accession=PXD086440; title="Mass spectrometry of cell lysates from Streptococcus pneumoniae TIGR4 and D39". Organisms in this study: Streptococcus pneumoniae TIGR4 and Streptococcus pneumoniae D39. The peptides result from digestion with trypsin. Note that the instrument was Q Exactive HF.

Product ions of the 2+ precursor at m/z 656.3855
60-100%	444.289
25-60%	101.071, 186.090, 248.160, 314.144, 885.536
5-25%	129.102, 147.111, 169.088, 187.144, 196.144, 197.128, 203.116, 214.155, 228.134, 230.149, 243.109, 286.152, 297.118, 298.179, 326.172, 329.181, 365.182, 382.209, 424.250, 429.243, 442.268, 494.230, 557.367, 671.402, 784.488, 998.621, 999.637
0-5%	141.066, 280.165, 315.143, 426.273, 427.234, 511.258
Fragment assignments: 101.07 = Q immonium | 129.10 = y_1-H2O | 147.11 = y_1 | 186.09 = b_2 | 197.13 = internal-PV | 228.13 = internal-IN | 230.15 = y_2-H2O | 243.11 = internal-NQ | 248.16 = y_2 | 286.15 = a_3 | 297.12 = b_3-NH3 | 314.14 = b_3 | 329.18 = internal-TIN | 424.25 = internal-NLPV | 426.27 = y_4-H2O | 427.23 = b_4 | 444.29 = y_4 | 511.26 = b_5-NH3 | 557.37 = y_5 | 671.40 = y_6 | 784.49 = y_7 | 885.54 = y_8 | 998.62 = y_9
First choice: ANQITINLPVTK (99%)
Molecular formula: C58H102N16O18
Calculated monoisotopic mass: 1310.7558 Da
Share of listed intensity explained: 77%
Source protein: Xaa-Pro dipeptidyl-peptidase (pepX, Q04L26)
Protein's organism: Streptococcus pneumoniae
Neutral mass: 1310.756 Da
Residues the ladder does not order: A1-N2, P9-V10